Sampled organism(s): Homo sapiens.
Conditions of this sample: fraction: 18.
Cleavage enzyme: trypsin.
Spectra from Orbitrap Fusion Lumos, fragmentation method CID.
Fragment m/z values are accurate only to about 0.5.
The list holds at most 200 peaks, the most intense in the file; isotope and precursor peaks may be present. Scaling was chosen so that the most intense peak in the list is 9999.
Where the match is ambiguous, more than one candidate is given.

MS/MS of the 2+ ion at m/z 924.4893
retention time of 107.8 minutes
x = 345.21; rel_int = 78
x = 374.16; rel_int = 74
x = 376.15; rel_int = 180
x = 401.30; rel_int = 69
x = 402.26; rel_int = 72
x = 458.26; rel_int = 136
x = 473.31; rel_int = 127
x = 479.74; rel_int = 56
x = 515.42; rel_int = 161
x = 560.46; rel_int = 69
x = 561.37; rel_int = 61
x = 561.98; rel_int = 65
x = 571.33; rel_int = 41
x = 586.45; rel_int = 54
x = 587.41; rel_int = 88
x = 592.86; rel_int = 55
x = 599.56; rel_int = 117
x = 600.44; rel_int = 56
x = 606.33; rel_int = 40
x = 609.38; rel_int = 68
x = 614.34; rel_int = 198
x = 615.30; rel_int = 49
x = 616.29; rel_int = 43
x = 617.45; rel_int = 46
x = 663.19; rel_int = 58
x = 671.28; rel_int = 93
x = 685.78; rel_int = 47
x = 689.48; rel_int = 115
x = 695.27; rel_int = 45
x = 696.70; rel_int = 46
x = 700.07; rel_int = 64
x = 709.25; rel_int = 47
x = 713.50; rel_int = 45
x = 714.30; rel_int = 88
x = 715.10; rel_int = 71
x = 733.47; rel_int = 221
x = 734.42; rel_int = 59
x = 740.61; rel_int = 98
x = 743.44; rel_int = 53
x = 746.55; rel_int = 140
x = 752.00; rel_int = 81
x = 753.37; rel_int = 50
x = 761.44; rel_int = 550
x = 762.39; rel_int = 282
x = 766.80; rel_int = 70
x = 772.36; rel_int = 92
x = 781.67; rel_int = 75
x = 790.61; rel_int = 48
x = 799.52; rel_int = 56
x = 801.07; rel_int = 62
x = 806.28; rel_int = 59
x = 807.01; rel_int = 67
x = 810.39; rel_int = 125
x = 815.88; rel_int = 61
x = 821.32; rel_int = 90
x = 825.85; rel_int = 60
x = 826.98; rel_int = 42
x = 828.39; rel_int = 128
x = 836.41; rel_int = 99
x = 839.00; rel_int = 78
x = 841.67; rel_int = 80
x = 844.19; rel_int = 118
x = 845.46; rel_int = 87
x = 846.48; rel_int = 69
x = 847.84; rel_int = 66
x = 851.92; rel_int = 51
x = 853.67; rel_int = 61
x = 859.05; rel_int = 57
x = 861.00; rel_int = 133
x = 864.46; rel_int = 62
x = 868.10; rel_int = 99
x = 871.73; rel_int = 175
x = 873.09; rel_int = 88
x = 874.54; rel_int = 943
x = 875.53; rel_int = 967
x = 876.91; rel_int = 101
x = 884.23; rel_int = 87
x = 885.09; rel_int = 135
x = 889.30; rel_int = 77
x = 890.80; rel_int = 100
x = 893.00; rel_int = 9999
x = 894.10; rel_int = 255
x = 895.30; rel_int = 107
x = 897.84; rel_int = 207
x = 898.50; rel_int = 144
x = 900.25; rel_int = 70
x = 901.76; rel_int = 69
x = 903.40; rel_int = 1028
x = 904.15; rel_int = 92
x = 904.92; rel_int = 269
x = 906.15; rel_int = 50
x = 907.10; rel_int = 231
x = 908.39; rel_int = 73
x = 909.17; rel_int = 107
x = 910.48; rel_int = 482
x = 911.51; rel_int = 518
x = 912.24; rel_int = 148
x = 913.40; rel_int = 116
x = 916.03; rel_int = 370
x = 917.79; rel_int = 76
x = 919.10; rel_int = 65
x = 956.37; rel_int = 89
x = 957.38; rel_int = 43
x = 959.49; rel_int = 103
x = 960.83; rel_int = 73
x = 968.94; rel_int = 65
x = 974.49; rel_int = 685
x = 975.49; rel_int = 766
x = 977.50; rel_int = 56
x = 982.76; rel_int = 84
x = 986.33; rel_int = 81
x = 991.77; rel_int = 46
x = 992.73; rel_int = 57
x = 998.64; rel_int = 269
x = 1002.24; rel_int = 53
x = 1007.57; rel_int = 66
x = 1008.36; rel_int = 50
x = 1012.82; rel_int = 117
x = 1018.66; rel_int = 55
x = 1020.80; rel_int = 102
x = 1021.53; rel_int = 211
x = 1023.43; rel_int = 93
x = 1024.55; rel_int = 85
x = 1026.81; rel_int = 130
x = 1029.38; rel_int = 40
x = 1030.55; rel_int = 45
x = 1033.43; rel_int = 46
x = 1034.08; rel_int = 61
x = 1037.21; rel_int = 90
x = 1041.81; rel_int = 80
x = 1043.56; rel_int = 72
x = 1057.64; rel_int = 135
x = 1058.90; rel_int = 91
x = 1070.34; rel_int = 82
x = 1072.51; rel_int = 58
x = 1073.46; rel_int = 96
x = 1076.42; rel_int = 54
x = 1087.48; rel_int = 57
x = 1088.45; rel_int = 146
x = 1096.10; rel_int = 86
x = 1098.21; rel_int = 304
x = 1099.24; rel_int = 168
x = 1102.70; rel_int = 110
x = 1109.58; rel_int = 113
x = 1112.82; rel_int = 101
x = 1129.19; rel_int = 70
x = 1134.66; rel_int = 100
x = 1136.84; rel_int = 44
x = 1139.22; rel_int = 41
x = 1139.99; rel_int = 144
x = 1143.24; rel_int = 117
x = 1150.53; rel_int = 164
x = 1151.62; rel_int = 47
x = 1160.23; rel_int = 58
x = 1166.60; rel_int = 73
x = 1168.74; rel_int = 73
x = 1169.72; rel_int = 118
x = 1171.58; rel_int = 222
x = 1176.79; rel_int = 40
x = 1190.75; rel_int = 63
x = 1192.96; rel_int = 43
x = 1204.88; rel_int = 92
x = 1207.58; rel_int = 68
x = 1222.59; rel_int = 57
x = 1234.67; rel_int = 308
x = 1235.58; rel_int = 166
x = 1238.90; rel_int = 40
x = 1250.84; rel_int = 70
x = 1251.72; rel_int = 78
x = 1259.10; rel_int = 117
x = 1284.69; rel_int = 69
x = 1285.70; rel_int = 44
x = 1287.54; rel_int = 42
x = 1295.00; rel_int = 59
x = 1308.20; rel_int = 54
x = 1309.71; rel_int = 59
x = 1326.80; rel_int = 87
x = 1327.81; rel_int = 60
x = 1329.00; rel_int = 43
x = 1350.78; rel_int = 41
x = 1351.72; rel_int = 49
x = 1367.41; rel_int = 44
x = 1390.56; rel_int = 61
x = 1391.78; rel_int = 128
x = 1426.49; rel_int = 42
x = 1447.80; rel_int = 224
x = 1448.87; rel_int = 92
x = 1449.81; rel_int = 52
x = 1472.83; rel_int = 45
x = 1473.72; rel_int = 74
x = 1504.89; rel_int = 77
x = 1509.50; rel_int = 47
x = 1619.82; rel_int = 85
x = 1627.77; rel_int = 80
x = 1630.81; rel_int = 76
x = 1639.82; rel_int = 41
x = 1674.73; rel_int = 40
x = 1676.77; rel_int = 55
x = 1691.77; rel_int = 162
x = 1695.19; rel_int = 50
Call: [+229.1629]-DLGVFIPAPM[+15.9949]AQGMR - 0.70; or [+229.1629]-DLGVFIPAPMAQGM[+15.9949]R - 0.20
Source protein: Eukaryotic translation initiation factor 4 gamma 2 (EIF4G2, P78344) | Location: 333-347 | Protein's organism: Homo sapiens
Peak annotations (first sequence):
974.49: y9+
1234.67: y11+
761.44: b5+
874.54: b6+
733.47: a5+
762.39: b5+ M+1
1235.58: y11+ M+1